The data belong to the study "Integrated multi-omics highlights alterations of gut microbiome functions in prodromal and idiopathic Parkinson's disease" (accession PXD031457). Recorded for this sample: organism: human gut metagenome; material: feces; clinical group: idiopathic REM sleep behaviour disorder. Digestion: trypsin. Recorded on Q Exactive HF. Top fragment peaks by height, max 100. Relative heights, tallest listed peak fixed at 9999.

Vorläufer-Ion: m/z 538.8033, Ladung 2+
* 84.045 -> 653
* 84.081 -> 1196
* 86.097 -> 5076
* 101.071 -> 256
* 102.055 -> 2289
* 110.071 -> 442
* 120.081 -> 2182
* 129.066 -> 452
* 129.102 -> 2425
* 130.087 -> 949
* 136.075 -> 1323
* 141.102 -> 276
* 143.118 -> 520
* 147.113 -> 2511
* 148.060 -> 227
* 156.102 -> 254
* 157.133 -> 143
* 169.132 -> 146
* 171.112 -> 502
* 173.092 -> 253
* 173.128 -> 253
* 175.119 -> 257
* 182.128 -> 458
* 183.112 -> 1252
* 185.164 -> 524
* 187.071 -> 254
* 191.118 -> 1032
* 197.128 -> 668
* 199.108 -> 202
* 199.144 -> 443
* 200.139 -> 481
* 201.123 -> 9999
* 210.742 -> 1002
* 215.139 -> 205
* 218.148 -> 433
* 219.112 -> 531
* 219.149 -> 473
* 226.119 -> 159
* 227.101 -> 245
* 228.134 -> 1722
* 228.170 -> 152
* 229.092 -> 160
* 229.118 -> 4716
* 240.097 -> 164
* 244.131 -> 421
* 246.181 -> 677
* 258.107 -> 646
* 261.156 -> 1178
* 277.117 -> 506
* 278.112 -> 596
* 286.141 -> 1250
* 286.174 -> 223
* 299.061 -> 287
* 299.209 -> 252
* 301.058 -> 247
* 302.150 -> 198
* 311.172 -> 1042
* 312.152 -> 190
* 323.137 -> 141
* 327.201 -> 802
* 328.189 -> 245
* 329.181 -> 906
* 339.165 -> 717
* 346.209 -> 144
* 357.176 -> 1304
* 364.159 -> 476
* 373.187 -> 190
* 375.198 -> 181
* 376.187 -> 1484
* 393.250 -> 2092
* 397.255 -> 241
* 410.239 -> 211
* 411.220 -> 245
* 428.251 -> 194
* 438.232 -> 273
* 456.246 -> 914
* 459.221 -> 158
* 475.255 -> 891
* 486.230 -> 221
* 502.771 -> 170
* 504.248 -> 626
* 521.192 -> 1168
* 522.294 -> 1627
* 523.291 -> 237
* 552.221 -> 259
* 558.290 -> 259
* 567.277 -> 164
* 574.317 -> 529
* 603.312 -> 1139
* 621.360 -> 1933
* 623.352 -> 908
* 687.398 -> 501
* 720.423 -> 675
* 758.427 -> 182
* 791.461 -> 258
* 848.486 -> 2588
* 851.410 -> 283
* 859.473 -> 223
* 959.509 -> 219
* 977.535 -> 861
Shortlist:
* VEGAVVEFVK [almost certain, 99%]
Mods: none; Precursor mass error: +0.6 ppm; Backbone bonds with an ion: 9 of 9; Precursor neutral mass: 1075.592 Da
Matched peaks: 84.05: imm(E-18) | 84.08: imm(K-17) | 101.07: internal GA-28 | 102.06: imm(E) | 120.08: imm(F) | 129.07: internal GA | 129.10: y1-18 | 130.09: y1-17 | 143.12: internal AV-28 | 147.11: y1 | 171.11: internal AV | 187.07: internal EG | 199.14: internal VV | 201.12: a2 | 228.13: internal GAV | 228.17: y2-18 | 229.12: b2 | 240.10: internal EGA-18 | 246.18: y2 | 258.11: internal EGA | 277.12: internal EF | 286.14: b3 | 327.20: internal GAVV | 328.19: internal VVE | 329.18: a4 | 339.17: b4-18 | 357.18: b4 | 376.19: internal VEF | 393.25: y3 | 428.25: a5 | 438.23: b5-18 | 456.25: b5 | 475.26: internal VVEF | 522.29: y4 | 621.36: y5 | 720.42: y6 | 791.46: y7 | 848.49: y8 | 959.51: y9-18 | 977.54: y9